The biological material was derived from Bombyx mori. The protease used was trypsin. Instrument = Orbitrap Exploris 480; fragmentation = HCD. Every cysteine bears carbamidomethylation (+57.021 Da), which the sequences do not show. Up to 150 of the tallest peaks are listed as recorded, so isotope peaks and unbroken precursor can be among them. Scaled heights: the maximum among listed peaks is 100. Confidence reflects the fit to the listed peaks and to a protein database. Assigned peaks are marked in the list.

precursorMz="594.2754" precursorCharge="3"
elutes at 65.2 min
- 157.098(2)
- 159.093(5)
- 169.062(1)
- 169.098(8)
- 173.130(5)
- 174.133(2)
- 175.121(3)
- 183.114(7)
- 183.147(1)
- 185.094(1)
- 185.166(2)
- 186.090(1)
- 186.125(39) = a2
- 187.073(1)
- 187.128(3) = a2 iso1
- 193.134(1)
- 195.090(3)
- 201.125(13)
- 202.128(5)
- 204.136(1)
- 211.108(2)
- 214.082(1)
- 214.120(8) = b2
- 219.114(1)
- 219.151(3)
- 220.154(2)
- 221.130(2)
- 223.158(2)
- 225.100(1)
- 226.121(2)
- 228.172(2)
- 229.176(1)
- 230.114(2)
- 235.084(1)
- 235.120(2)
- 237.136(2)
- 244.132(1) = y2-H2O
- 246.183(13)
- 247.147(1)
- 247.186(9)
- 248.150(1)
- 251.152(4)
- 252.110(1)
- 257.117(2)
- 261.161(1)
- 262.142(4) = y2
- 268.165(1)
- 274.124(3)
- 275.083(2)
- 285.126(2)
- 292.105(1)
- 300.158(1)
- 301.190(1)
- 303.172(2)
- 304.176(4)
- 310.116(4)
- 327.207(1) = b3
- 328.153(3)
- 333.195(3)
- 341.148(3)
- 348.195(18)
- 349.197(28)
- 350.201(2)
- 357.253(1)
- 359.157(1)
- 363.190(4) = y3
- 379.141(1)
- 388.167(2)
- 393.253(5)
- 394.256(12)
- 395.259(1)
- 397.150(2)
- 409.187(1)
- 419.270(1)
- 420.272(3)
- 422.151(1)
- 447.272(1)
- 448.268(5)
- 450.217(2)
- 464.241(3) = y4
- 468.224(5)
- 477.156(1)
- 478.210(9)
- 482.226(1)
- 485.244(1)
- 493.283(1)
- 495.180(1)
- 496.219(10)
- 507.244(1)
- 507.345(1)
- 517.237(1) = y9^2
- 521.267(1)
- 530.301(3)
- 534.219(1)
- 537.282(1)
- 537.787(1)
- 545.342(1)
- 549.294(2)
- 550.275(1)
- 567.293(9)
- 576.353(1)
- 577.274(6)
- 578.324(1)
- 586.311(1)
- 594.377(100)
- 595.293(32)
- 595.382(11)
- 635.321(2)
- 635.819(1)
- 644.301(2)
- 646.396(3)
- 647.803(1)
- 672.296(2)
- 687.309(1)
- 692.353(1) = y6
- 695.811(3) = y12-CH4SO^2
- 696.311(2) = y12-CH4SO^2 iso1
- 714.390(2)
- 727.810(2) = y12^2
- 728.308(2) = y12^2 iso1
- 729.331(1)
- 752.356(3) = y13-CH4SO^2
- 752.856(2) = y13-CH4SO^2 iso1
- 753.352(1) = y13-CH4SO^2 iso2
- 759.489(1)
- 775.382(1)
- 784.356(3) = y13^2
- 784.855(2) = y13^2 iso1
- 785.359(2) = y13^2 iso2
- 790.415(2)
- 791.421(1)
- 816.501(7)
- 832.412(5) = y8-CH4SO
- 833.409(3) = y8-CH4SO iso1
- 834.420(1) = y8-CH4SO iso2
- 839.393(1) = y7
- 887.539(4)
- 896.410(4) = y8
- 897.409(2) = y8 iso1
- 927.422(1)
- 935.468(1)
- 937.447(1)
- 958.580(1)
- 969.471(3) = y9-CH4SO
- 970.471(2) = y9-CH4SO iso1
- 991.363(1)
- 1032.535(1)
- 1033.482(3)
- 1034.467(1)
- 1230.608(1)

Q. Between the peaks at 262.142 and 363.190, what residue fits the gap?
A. That is a gap of 101.048, so it matches threonine (T) (residue mass 101.048).

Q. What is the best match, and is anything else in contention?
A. NVLCNFHGM(ox)DLTTDK (99%)